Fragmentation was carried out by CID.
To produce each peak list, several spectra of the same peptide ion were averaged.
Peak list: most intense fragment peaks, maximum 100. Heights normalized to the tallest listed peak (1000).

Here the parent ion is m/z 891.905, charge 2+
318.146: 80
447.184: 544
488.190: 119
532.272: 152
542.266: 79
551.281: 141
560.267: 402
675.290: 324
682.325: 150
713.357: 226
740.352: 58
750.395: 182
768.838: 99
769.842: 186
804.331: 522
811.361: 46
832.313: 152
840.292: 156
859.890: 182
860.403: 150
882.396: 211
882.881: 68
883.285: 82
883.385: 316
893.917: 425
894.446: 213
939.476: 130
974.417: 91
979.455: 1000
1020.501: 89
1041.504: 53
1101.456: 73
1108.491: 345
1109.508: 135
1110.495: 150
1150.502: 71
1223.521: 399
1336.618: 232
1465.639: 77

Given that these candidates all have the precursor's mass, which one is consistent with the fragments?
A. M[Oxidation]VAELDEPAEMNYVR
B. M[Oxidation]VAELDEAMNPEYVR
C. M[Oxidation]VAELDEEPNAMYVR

M[Oxidation]VAELDEPAEMNYVR, option A. Matched b and y ions per candidate: 16 for A, 11 for B and 11 for C.

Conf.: 99%
Ions assigned: 551.28 is y4, 682.33 is y5 +M, 811.36 is y6 +E, 882.40 is y7 +A, 979.46 is y8 +P, 1108.49 is y9 +E, 1223.52 is y10 +D, 1336.62 is y11 +L, 1465.64 is y12 +E, 768.84 is y13++ +A, 318.15 is b3 +M[Oxidation]VA, 447.18 is b4 +E, 560.27 is b5 +L, 675.29 is b6 +D, 804.33 is b7 +E, 1101.46 is b10 +PAE, 542.27 is b5-H2O, 532.27 is a5, 859.89 is precursor-CH4SO++, 882.88 is precursor-H2O++, 883.39 is precursor-NH3++, 860.40 is precursor-CH4SO++ iso1, 1109.51 is y9 iso1, 1110.50 is y9 iso2